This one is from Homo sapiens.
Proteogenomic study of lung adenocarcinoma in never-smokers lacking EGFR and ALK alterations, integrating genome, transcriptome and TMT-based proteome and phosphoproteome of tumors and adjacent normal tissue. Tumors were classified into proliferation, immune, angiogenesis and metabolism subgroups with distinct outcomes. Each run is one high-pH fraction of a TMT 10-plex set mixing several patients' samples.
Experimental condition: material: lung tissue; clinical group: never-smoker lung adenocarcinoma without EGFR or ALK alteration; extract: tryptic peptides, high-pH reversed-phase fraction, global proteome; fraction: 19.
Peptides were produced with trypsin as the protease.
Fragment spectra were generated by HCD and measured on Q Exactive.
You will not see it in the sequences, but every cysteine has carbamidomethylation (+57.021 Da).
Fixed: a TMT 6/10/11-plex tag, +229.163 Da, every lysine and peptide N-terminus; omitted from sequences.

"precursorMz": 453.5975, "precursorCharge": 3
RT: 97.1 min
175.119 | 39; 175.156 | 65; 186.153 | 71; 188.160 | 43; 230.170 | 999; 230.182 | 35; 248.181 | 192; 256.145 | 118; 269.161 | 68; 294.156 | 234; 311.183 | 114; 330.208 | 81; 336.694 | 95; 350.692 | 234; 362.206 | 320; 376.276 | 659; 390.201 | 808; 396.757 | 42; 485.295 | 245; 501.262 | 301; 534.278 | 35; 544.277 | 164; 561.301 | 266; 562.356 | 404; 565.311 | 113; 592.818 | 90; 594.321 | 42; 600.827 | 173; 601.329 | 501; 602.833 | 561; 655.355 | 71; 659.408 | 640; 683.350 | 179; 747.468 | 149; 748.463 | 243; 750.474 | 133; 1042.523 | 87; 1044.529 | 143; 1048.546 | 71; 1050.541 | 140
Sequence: CPGRPWK, 98%
Mods: only the fixed ones; Intensity explained: 54%; From protein: Kininogen-1 (KNG1, P01042); Location: 614-620; Stretches of unproven order: P2-G3
Interpreted peaks: 230.17 = cleaved tag | 311.18 = PGR internal | 330.21 = y3^2 | 350.69 = b4^2 | 362.21 = a1 | 376.28 = y1 | 390.20 = b1 | 485.30 = y6^2 | 544.28 = b3 | 562.36 = y2 | 659.41 = y3 | 683.35 = b4-NH3